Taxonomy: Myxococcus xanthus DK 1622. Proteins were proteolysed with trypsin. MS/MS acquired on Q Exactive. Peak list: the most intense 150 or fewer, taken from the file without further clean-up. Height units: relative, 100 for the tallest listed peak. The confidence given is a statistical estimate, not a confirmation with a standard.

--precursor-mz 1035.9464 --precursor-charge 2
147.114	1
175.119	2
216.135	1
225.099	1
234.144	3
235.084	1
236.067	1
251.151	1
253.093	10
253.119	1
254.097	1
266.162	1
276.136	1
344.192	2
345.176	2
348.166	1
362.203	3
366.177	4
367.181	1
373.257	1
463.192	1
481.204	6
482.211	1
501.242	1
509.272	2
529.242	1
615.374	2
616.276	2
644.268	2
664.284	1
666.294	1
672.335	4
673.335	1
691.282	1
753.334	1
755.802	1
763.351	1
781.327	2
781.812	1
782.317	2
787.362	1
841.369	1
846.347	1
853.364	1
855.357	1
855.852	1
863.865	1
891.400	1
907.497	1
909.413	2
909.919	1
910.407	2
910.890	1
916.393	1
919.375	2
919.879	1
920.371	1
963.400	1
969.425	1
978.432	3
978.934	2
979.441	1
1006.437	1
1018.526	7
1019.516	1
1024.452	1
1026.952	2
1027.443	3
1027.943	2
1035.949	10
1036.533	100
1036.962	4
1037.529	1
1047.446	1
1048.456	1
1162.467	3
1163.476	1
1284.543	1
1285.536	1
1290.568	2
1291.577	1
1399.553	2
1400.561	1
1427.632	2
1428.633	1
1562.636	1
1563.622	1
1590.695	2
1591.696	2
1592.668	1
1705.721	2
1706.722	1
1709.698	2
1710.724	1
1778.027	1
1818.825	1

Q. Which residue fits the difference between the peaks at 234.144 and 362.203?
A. Difference 128.059, in line with glutamine (Q) (residue mass 128.059).

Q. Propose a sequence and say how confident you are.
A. DHLDYHKDMEDYFQSK (99%)

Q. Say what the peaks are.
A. y1 147.11, y2-H2O 216.14, a2 225.10, y2 234.14, b2-H2O 235.08, internal HL 251.15, b2 253.09, b2 isotope 254.10, internal HK 266.16, internal FQ 276.14, y3-H2O 344.19, y3-NH3 345.18, b3-H2O 348.17, y3 362.20, b3 366.18, b3 isotope 367.18, b4-H2O 463.19, b4 481.20, b4 isotope 482.21, y4 509.27, internal HLDY 529.24, a5 616.28, b5 644.27, y5 672.34, y5 isotope 673.34, b11-H2O(2+) 691.28, a6 753.33, b6 781.33, b12(2+) 781.81, y6 787.36, b13-H2O(2+) 846.35, y13(2+) 853.36, b13(2+) 855.36, b13(2+) isotope 855.85, b7-H2O 891.40, b7 909.41, y7 916.39, b14(2+) 919.38, b14(2+) isotope 919.88, y15-H2O(2+) 969.43, y15(2+) 978.43, y15(2+) isotope 978.93, y15(2+) 2nd isotope 979.44, b8-H2O 1006.44, b8 1024.45, precursor-H2O(2+) 1026.95, precursor-NH3(2+) 1027.44, precursor-NH3(2+) isotope 1027.94, precursor(2+) 1035.95, y8 1047.45, y8 isotope 1048.46, y9 1162.47, y9 isotope 1163.48, b10 1284.54, b10 isotope 1285.54, y10 1290.57, y10 isotope 1291.58, b11 1399.55, b11 isotope 1400.56, y11 1427.63, y11 isotope 1428.63, b12 1562.64, y12 1590.70, y12 isotope 1591.70, y13 1705.72, y13 isotope 1706.72, b13 1709.70, y14 1818.83